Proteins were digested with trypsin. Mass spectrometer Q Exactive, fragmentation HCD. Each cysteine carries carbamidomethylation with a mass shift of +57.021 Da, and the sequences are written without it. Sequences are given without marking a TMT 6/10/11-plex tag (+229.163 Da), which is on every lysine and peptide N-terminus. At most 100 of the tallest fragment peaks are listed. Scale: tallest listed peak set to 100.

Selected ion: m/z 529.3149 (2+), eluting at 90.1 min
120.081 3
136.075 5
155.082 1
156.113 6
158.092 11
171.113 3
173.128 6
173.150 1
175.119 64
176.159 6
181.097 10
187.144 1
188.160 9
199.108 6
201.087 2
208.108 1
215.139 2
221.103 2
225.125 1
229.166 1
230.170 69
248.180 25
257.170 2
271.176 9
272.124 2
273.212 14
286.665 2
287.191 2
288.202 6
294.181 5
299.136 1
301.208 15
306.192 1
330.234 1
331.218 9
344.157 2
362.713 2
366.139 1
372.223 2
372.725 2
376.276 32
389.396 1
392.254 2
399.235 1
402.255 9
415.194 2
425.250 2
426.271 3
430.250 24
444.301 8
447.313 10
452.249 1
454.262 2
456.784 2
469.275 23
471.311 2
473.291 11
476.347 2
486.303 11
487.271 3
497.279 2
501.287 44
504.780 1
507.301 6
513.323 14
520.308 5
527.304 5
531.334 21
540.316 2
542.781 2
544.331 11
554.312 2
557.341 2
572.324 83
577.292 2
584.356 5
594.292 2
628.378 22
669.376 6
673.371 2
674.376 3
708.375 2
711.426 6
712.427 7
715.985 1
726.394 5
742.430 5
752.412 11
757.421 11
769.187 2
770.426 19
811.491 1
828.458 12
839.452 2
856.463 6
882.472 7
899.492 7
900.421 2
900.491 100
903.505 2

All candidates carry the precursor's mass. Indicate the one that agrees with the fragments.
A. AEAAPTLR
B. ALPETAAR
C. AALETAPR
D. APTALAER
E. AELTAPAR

Choice A (AEAAPTLR).

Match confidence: very high
Assigned peaks: b4+ at 572.324, intact tag at 230.170, y1+ at 175.119, b3+ at 501.287, b2+ at 430.250, y4-NH3+ at 469.275, y6+ at 628.378, b6+ at 770.426, b1+ at 301.208, a1+ at 273.212, y4+ at 486.303, y7+ at 757.421, a3+ at 473.291, b6-H2O+ at 752.412, y1-NH3+ at 158.092, a4+ at 544.331, int(PT-H2O) at 181.097, a2+ at 402.255, y2-NH3+ at 271.176, int(PT) at 199.108, b5+ at 669.376, y2+ at 288.202, a6+ at 742.430, precursor-H2O++ at 520.308, int(PT-CO) at 171.113, y5+ at 557.341, y3-NH3+ at 372.223, int(EAA) at 272.124, int(EA) at 201.087, y5-NH3+ at 540.316, int(TL) at 215.139, b4-H2O+ at 554.312, int(TL-CO) at 187.144